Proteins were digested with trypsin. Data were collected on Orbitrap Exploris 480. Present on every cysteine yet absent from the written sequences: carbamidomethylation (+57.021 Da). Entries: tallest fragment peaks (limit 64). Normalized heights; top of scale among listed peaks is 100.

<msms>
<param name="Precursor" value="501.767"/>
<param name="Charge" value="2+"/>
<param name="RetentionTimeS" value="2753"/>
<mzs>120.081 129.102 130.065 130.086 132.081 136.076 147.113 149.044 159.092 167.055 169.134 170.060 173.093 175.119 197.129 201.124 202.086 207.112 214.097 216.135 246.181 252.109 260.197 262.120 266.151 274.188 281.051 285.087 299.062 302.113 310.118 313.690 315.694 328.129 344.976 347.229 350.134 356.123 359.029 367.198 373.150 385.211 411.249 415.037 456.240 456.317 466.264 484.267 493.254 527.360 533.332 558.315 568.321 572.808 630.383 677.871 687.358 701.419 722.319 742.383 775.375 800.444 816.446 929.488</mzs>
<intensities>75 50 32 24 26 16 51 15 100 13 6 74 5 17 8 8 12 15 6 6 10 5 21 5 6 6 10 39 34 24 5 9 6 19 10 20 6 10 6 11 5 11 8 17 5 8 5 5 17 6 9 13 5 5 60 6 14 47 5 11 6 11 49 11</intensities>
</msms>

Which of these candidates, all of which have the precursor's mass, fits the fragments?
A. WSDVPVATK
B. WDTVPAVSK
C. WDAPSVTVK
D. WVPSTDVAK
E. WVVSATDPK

(C)

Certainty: secure, 99%
Interpreted peaks:
y1-H2O: 129.10
y1-NH3: 130.09
y1: 147.11
Imm-W: 159.09
y2: 246.18
b2: 302.11
y6++: 315.69
y3: 347.23
b3: 373.15
p-NH3++: 493.25
y5: 533.33
y6: 630.38
y7: 701.42
y8: 816.45
Likely co-fragmented peptide: M[+15.9949]DVSKEIEFHVR (3+, m/z 502.59): y1 175.12, y2 274.19, y3 411.25, y4 558.32, y5 687.36, y6 800.44, y7 929.49